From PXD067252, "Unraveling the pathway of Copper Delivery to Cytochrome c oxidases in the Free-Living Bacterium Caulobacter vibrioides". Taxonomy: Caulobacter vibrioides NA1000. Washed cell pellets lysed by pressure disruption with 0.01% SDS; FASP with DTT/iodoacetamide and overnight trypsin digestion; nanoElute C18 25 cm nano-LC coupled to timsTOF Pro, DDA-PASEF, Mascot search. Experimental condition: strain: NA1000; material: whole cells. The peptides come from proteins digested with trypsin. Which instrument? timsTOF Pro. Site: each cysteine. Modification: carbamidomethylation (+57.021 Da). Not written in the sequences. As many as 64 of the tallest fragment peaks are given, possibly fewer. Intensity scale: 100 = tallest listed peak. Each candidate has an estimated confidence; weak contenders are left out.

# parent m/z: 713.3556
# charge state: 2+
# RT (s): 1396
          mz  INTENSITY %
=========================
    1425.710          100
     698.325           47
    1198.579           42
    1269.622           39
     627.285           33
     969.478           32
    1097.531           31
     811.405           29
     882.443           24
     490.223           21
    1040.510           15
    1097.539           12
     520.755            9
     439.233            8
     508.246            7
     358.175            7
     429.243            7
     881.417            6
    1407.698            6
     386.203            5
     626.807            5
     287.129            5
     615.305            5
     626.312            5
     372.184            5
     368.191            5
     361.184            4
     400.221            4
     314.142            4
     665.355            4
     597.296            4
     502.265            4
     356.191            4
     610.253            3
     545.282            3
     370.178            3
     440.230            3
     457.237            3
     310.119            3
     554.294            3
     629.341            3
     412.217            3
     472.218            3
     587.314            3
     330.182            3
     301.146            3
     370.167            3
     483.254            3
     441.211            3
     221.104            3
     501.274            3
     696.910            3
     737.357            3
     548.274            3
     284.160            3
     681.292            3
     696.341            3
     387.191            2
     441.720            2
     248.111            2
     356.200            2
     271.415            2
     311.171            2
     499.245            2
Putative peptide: GVATGASALAHEADR
Conf.: 99%
Chemical formula: C58H96N20O22
Calculated monoisotopic mass: 1424.7008 Da
Mass error: -2.9 ppm
Matched intensity: 79%
Backbone bonds with an ion: 12 of 14
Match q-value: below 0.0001
From protein: Phosphoenolpyruvate carboxylase (ppc, Q9A871)
Taxon: Caulobacter vibrioides
Neutral mass: 1424.697 Da
Assignments:
b4-H2O 311.17
y3 361.18
b5-H2O 368.19
b5 386.20
a6 429.24
b6-H2O 439.23
y8^2 441.72
b6 457.24
y4-H2O 472.22
y4 490.22
y10^2 520.76
a8 587.31
b8-H2O 597.30
y5-NH3 610.25
b8 615.31
b14^2 626.31
y13-NH3^2 626.81
y5 627.29
y6-NH3 681.29
y6 698.33
y7 811.41
y8 882.44
y9 969.48
y10 1040.51
y11 1097.53
y12 1198.58
y13 1269.62
p 1425.71